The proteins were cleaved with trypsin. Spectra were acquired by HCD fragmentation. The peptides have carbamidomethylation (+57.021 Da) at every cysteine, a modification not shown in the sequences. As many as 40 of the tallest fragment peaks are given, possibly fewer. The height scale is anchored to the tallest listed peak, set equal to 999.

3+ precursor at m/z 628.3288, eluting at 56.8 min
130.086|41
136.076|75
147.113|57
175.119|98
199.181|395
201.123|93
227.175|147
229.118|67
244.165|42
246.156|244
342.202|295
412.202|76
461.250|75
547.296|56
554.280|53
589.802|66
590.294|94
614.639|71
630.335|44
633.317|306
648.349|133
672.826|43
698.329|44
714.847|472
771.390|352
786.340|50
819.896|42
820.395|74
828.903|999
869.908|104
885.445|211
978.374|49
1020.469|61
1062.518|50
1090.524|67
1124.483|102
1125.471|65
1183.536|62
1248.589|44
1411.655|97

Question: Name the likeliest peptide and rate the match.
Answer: LLDLYSAGEQRVYEAR
P(correct): 99%

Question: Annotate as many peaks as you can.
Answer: 828.90 y14++, 714.85 y12++, 199.18 a2, 771.39 y13++, 633.32 y11++, 342.20 b3, 246.16 y2, 885.45 y15++, 227.18 b2, 175.12 y1, 1411.66 y12-NH3, 201.12 LD-CO internal, 461.25 y7++, 136.08 Y immonium, 820.40 y14-NH3++, 229.12 LD internal, 589.80 y10++, 547.30 QRVY internal, 554.28 y9++, 1248.59 y11-NH3, 819.90 y14-H2O++